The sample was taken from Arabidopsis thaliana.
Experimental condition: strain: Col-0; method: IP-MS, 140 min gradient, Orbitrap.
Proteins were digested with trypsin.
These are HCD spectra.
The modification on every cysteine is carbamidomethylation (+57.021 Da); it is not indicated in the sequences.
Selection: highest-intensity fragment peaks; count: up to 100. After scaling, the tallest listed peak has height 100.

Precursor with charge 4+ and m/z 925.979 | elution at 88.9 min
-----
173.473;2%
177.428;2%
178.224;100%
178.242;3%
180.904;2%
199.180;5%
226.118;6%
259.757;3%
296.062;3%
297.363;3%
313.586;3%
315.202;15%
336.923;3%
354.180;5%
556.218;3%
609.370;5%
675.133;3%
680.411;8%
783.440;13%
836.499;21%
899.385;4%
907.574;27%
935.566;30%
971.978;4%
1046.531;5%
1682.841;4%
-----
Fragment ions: y3 +PAK (315.20) | y9 (783.44) | b5 (609.37) | b6 +A (680.41) | b8 +VG (836.50) | b9 +V (935.57) | a9 (907.57) | int. PQQ (354.18)
Plausible peptides:
1) RIIPEAVGVPQQENNIM(+15.99)INGESHNFLPASAAAPAK isolated at M+1, tentative, 55%
Precursor neutral mass: 3699.887 Da (M+1 peak)